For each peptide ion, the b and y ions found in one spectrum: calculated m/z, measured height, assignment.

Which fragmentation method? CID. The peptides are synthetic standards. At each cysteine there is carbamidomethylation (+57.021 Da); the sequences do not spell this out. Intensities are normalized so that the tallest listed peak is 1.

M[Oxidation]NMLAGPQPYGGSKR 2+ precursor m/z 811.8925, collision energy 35
(262.086, 0.07) [b2], (303.214, 0.01) [y2],
(382.706, 0.01) [y7^2], (390.246, 0.01) [y3],
(393.126, 0.24) [b3], (447.267, 0.04) [y4],
(495.262, 0.02) [y9^2], (504.289, 0.12) [y5],
(506.210, 0.08) [b4], (523.773, 0.04) [y10^2],
(559.291, 0.07) [y11^2], (577.247, 0.07) [b5],
(615.833, 0.08) [y12^2], (634.269, 0.04) [b6],
(667.352, 0.05) [y6], (681.353, 0.12) [y13^2],
(731.321, 0.02) [b7], (738.375, 0.06) [y14^2],
(764.405, 0.47) [y7], (859.380, 0.06) [b8],
(892.464, 0.03) [y8], (956.433, 0.01) [b9],
(989.516, 0.39) [y9], (1046.538, 1.00) [y10],
(1117.575, 0.61) [y11], (1119.496, 0.05) [b10],
(1176.518, 0.02) [b11], (1230.659, 0.21) [y12],
(1233.539, 0.01) [b12], (1320.571, 0.01) [b13],
(1361.699, 0.04) [y13], (1448.666, 0.05) [b14],
(1475.742, 0.04) [y14]

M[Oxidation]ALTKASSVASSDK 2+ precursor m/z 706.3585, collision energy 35
(219.080, 0.08) [b2], (262.140, 0.05) [y2],
(332.164, 0.26) [b3], (347.174, 0.01) [y7^2],
(349.172, 0.10) [y3], (403.707, 0.01) [b8^2],
(426.209, 0.01) [y9^2], (433.212, 0.14) [b4],
(436.204, 0.19) [y4], (453.242, 0.02) [b9^2],
(488.760, 0.02) [b10^2], (490.256, 0.06) [y10^2],
(507.241, 0.21) [y5], (532.276, 0.02) [b11^2],
(540.780, 0.08) [y11^2], (561.307, 0.06) [b5],
(597.322, 0.16) [y12^2], (606.309, 0.10) [y6],
(632.344, 0.18) [b6], (632.841, 0.18) [y13^2],
(633.306, 0.12) [b13^2], (693.341, 0.16) [y7],
(719.376, 0.04) [b7], (780.373, 0.46) [y8],
(806.408, 0.03) [b8], (851.411, 1.00) [y9],
(905.476, 0.08) [b9], (976.513, 0.06) [b10],
(979.505, 0.44) [y10], (1063.545, 0.08) [b11],
(1080.553, 0.61) [y11], (1150.577, 0.03) [b12],
(1193.637, 0.11) [y12], (1264.674, 0.04) [y13],
(1265.604, 0.14) [b13]

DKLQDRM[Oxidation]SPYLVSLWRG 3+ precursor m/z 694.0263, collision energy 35
(232.140, 0.01) [y2], (243.140, 0.01) [b4^2],
(244.129, 0.04) [b2], (266.156, 0.01) [y4^2],
(357.213, 0.07) [b3], (359.206, 0.01) [y6^2],
(418.220, 0.20) [y3], (452.221, 0.03) [b7^2],
(485.272, 0.03) [b4], (495.737, 0.07) [b8^2],
(497.279, 0.02) [y8^2], (531.304, 0.17) [y4],
(544.264, 0.08) [b9^2], (545.806, 0.13) [y9^2],
(589.322, 0.03) [y10^2], (600.299, 0.23) [b5],
(618.336, 1.00) [y5], (625.795, 0.15) [b10^2],
(682.337, 0.45) [b11^2], (717.404, 0.73) [y6],
(731.872, 0.33) [b12^2], (740.890, 0.34) [y12^2],
(756.400, 0.03) [b6], (775.388, 0.11) [b13^2],
(798.404, 0.14) [y13^2], (830.488, 0.44) [y7],
(831.930, 0.24) [b14^2], (862.433, 0.54) [y14^2],
(903.435, 0.03) [b7], (918.975, 0.89) [y15^2],
(924.969, 0.04) [b15^2], (983.022, 0.02) [y16^2],
(990.467, 0.47) [b8], (993.552, 0.09) [y8],
(1087.520, 0.01) [b9], (1090.604, 0.11) [y9],
(1177.636, 0.01) [y10], (1250.583, 0.01) [b10],
(1324.672, 0.01) [y11], (1363.667, 0.01) [b11],
(1462.736, 0.01) [b12]

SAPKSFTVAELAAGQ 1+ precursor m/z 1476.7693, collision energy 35
(459.256, 0.01) [y5], (471.256, 0.01) [b5],
(588.299, 0.01) [y6], (618.325, 0.01) [b6],
(659.336, 0.01) [y7], (719.372, 0.02) [b7],
(758.404, 0.01) [y8], (818.441, 0.06) [b8],
(859.452, 0.02) [y9], (889.478, 0.08) [b9],
(1006.520, 0.01) [y10], (1018.520, 0.16) [b10],
(1093.552, 0.01) [y11], (1131.604, 0.35) [b11],
(1202.642, 0.60) [b12], (1221.647, 0.02) [y12],
(1273.679, 1.00) [b13], (1318.700, 0.35) [y13],
(1330.700, 0.58) [b14], (1389.737, 0.01) [y14]

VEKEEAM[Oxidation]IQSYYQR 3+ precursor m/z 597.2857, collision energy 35
(175.119, 0.02) [y1], (179.110, 0.01) [b3^2],
(229.118, 0.08) [b2], (233.624, 0.01) [y3^2],
(303.178, 0.06) [y2], (308.153, 0.01) [b5^2],
(315.156, 0.02) [y4^2], (357.213, 0.03) [b3],
(358.672, 0.03) [y5^2], (417.189, 0.18) [b7^2],
(422.701, 0.12) [y6^2], (466.241, 0.31) [y3],
(473.731, 0.34) [b8^2], (479.243, 0.19) [y7^2],
(486.256, 0.04) [b4], (537.760, 0.82) [b9^2],
(552.761, 0.12) [y8^2], (581.276, 0.21) [b10^2],
(588.279, 0.39) [y9^2], (615.298, 0.07) [b5],
(629.304, 0.37) [y4], (662.808, 0.11) [b11^2],
(686.336, 0.10) [b6], (716.336, 1.00) [y5],
(717.322, 0.38) [y11^2], (744.340, 0.05) [b12^2],
(781.369, 0.60) [y12^2], (808.369, 0.12) [b13^2],
(833.371, 0.33) [b7], (844.395, 0.36) [y6],
(946.455, 0.17) [b8], (957.479, 0.12) [y7],
(1074.514, 0.04) [b9], (1161.546, 0.01) [b10],
(1304.594, 0.01) [y10], (1324.609, 0.01) [b11],
(1487.672, 0.01) [b12]

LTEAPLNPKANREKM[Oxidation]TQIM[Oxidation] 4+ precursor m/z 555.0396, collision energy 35
(166.053, 0.03) [y1], (215.139, 0.29) [b2],
(279.137, 0.01) [y2], (344.182, 0.02) [b3],
(356.844, 0.01) [y8^3], (392.191, 0.01) [y6^2],
(394.858, 0.01) [y9^3], (407.196, 0.01) [y3],
(415.219, 0.06) [b4], (435.914, 0.01) [b12^3],
(461.236, 0.01) [y11^3], (478.928, 0.02) [b13^3],
(482.777, 0.01) [b9^2], (493.587, 0.03) [y12^3],
(508.244, 0.01) [y4], (512.271, 0.01) [b5],
(518.295, 0.04) [b10^2], (531.601, 0.03) [y13^3],
(534.762, 0.17) [y8^2], (569.296, 0.02) [y14^3],
(570.638, 0.01) [b15^3], (575.317, 0.01) [b11^2],
(604.321, 0.03) [b16^3], (625.326, 1.00) [y16^3],
(625.356, 1.00) [b6], (647.007, 0.12) [b17^3],
(653.367, 0.01) [b12^2], (655.279, 0.01) [y5],
(684.702, 0.08) [b18^3], (691.350, 0.02) [y11^2],
(739.876, 0.10) [y12^2], (783.374, 0.01) [y6],
(796.898, 0.03) [y13^2], (836.451, 0.01) [b8],
(853.440, 0.01) [y14^2], (855.454, 0.02) [b15^2],
(901.966, 0.12) [y15^2], (905.978, 0.01) [b16^2],
(912.417, 0.01) [y7], (937.485, 0.03) [y16^2],
(970.007, 0.01) [b17^2], (1478.745, 0.01) [y12]

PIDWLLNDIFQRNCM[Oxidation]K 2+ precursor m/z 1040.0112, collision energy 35
(326.171, 0.07) [b3], (454.179, 0.05) [y3],
(512.250, 0.11) [b4], (556.771, 0.04) [y8^2],
(568.222, 0.07) [y4], (614.284, 0.03) [y9^2],
(625.334, 0.20) [b5], (671.306, 0.04) [y10^2],
(724.323, 0.19) [y5], (727.848, 0.03) [y11^2],
(738.419, 0.22) [b6], (784.390, 0.06) [y12^2],
(813.425, 0.05) [b13^2], (852.381, 0.34) [y6],
(852.461, 0.34) [b7], (877.429, 0.84) [y13^2],
(893.441, 0.15) [b14^2], (934.943, 0.17) [y14^2],
(967.488, 0.44) [b8], (999.450, 1.00) [y7],
(1080.572, 0.10) [b9], (1112.534, 0.52) [y8],
(1227.561, 0.23) [y9], (1227.641, 0.23) [b10],
(1341.604, 0.25) [y10], (1355.699, 0.04) [b11],
(1454.688, 0.22) [y11], (1511.801, 0.19) [b12],
(1567.772, 0.05) [y12], (1625.844, 0.06) [b13],
(1753.851, 0.01) [y13], (1785.874, 0.01) [b14],
(1868.878, 0.01) [y14], (1932.910, 0.01) [b15],
(1981.962, 0.01) [y15]

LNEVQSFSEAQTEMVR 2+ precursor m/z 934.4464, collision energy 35
(274.187, 0.02) [y2], (357.177, 0.11) [b3],
(405.228, 0.19) [y3], (456.245, 0.11) [b4],
(482.232, 0.01) [y8^2], (525.748, 0.02) [y9^2],
(534.270, 0.16) [y4], (584.304, 0.11) [b5],
(599.282, 0.01) [y10^2], (635.318, 0.46) [y5],
(642.798, 0.01) [y11^2], (671.336, 0.06) [b6],
(756.362, 0.05) [y13^2], (763.377, 0.30) [y6],
(818.404, 0.20) [b7], (820.883, 0.10) [y14^2],
(834.414, 0.50) [y7], (877.904, 0.03) [y15^2],
(905.436, 0.07) [b8], (963.456, 0.31) [y8],
(1034.479, 0.14) [b9], (1050.488, 1.00) [y9],
(1105.516, 0.13) [b10], (1197.557, 0.38) [y10],
(1233.575, 0.19) [b11], (1284.589, 0.72) [y11],
(1334.622, 0.10) [b12], (1412.647, 0.55) [y12],
(1463.665, 0.12) [b13], (1511.716, 0.11) [y13],
(1594.705, 0.04) [b14], (1640.758, 0.02) [y14],
(1693.774, 0.12) [b15], (1754.801, 0.01) [y15]

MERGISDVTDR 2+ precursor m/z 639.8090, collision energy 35
(261.090, 0.02) [b2], (290.146, 0.01) [y2],
(294.152, 0.01) [b5^2], (303.148, 0.01) [y5^2],
(391.194, 0.02) [y3], (395.182, 0.01) [b7^2],
(403.206, 0.01) [y7^2], (417.191, 0.07) [b3],
(444.716, 0.01) [b8^2], (474.213, 0.02) [b4],
(490.262, 0.85) [y4], (495.240, 0.01) [b9^2],
(509.767, 0.42) [y9^2], (552.753, 0.01) [b10^2],
(574.289, 0.02) [y10^2], (587.297, 0.06) [b5],
(605.289, 0.04) [y5], (674.329, 0.04) [b6],
(692.321, 0.15) [y6], (789.356, 1.00) [b7],
(805.405, 0.04) [y7], (862.427, 0.24) [y8],
(888.424, 0.10) [b8], (989.472, 0.05) [b9],
(1018.528, 0.01) [y9], (1104.499, 0.59) [b10],
(1147.570, 0.01) [y10]